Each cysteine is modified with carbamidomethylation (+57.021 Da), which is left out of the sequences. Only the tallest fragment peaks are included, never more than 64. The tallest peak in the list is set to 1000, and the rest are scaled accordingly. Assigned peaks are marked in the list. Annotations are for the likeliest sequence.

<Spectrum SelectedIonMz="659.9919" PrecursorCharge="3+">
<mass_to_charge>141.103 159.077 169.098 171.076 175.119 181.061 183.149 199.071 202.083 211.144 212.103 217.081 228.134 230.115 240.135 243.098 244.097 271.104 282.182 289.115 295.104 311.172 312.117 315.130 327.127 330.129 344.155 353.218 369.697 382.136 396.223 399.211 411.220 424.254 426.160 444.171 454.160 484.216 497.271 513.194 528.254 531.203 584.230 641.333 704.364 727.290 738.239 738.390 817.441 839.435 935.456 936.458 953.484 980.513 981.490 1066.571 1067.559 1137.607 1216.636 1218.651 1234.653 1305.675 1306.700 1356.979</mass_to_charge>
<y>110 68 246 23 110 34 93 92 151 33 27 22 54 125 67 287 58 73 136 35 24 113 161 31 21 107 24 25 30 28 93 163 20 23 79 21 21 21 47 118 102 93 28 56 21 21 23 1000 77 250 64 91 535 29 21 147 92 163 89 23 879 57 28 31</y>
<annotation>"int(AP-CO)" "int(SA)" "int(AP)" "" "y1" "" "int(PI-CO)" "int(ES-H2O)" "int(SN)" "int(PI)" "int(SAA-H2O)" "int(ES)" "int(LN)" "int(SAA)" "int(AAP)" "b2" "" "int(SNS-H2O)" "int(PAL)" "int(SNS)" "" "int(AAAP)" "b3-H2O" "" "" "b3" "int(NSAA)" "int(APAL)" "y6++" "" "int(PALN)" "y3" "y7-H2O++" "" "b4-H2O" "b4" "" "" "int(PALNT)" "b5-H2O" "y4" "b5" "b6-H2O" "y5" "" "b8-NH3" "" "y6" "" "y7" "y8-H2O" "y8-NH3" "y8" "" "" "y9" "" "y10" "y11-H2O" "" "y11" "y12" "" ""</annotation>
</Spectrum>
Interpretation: (ac)-AESNSAAAPALNTPIESHR
Est. probability: 0.99
Elemental formula: C82H132N26O31
Calculated monoisotopic mass: 1976.9552 Da
Error: -0.7 ppm
Intensity explained: 91%
Bonds covered: 15 of 18
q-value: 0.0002
From protein: Plasma membrane ATPase (BJF96_g5017, A0A2J8C3N6)
Location: 2-20
Measured neutral mass: 1976.954 Da
Order not shown by the fragments: A1-E2, S17-H18

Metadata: Derived from Verticillium dahliae JR2. The study characterises the four velvet proteins of the plant-pathogenic fungus Verticillium dahliae (Vel1, Vel2, Vel3, Vos1) in development, secondary metabolism and tomato infection. For the proteomics part, GFP-tagged velvet proteins were affinity-purified from vegetative mycelium with GFP-Trap beads and compared with free GFP and wild-type controls to find interaction partners. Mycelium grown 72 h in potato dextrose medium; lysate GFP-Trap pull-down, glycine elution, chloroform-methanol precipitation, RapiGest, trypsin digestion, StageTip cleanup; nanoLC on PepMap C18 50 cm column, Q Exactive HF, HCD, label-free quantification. The sample: strain: JR2; material: mycelium; medium: potato dextrose medium; time: 72 h growth; extract: GFP-Trap affinity pull-down. Protease for the digest: trypsin. MS instrument: Q Exactive HF. Fragments with a clear isotope pattern were recalculated as singly charged ions.